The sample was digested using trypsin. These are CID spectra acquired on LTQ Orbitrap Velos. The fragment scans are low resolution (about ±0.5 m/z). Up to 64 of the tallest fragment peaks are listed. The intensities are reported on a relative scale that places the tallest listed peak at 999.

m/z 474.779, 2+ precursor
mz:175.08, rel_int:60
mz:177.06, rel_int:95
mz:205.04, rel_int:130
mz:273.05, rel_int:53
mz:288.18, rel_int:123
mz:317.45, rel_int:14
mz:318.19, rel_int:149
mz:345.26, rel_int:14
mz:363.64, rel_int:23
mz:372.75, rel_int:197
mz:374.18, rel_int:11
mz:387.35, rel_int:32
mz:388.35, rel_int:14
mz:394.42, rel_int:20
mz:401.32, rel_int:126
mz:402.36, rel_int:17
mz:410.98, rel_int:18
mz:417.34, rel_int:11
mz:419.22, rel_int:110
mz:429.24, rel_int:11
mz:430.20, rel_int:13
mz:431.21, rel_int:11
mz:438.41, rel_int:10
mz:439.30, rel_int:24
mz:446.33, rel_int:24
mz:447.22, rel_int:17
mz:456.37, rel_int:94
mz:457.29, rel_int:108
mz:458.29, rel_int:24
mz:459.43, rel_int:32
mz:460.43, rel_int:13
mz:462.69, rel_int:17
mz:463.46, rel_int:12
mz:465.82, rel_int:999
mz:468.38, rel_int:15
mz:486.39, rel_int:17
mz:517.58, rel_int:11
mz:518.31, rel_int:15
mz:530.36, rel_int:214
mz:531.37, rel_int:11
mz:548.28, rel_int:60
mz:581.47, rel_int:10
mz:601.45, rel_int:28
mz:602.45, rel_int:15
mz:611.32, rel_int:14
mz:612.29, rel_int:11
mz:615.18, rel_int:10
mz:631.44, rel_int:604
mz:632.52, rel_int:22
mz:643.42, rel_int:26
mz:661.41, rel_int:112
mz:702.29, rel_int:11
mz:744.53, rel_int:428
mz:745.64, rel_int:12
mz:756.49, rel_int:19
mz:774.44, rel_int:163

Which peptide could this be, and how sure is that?
GFLTELIR (0.99)

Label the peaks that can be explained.
y1 = 175.08 | a2 = 177.06 | b2 = 205.04 | y2 = 288.18 | b3 = 318.19 | y6++ = 372.75 | y3 = 401.32 | y3 13C = 402.36 | b4 = 419.22 | y7++ = 446.33 | parent-H2O++ = 465.82 | y4 = 530.36 | y4 13C = 531.37 | b5 = 548.28 | y5 = 631.44 | y5 13C = 632.52 | b6-H2O = 643.42 | b6 = 661.41 | y6 = 744.53 | y6 13C = 745.64 | b7 = 774.44

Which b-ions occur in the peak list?
b2, b3, b4, b5, b6 and b7.

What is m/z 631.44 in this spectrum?
It is y5 at m/z 631.44: the last 5 residues (TELIR), charge 1+.

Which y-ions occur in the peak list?
y1, y2, y3, y4, y5, y6 and y7.

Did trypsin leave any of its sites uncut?
The peptide contains none.